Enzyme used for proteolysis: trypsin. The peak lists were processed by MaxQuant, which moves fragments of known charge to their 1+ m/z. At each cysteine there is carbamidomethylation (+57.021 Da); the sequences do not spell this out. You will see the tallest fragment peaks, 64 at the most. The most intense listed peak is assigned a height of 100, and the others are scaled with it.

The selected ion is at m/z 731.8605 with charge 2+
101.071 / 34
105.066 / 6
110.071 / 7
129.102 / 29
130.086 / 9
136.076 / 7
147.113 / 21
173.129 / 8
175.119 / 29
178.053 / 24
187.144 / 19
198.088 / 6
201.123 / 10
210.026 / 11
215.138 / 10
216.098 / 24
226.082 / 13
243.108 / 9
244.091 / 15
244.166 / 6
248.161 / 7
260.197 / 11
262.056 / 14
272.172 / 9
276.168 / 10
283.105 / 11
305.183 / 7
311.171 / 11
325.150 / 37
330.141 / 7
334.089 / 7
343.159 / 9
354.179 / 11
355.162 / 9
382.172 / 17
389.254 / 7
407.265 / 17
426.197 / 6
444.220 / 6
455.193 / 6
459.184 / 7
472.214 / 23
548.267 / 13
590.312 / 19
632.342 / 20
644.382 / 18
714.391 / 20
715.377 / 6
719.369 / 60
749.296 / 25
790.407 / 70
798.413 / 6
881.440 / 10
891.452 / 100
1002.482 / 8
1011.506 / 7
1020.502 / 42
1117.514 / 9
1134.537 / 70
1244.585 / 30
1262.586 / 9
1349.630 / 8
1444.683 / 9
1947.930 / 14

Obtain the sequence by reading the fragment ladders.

A precursor at m/z 731.8605 with charge 2+ means a neutral mass of 1461.706 Da.

y ladder, read from the C-terminal end, beginning with water plus a proton (19.018):
y1 175.119: +156.101 = R
y2 276.168: +101.049 = T
y3 389.254: +113.086 = L/I
y5 632.342: +243.088 = a gap consistent with D + Q, or E + N, or G + W
y6 719.369: +87.027 = S
y7 790.407: +71.038 = A
y8 891.452: +101.045 = T
y9 1020.502: +129.050 = E
y10 1134.537: +114.035 = N
y11 1262.586: +128.049 = Q
y12 1349.630: +87.044 = S
Delta (MH+ - last y): 113.08 = L/I

The steps fix LSQNETAS(243.088 Da)LTR, where a mass stands for residues that they leave open. Each L may be isoleucine.

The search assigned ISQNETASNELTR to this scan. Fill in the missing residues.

The gap of 243.088 is NE, calculated 243.086.
Calculated mass 1461.706 Da; observed 1461.706 Da.

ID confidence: 99%
Peak labels: 175.119 (y1), 276.168 (y2), 389.254 (y3), 632.342 (y5), 719.369 (y6), 790.407 (y7), 891.452 (y8), 1020.502 (y9), 1134.537 (y10), 1262.586 (y11), 1349.630 (y12), 201.123 (b2), 1002.482 (y9-18), 1117.514 (y10-17), 1244.585 (y11-18), 311.171 (b3-18), 426.197 (b4-17), 173.129 (a2), 187.144 (int. LT-28), 198.088 (int. SQ-18), 215.138 (int. LT), 216.098 (int. SQ), 226.082 (int. NE-18), 243.108 (int. QN), 244.091 (int. NE), 330.141 (int. SQN), 459.184 (int. SQNE), 101.071 (imm(Q))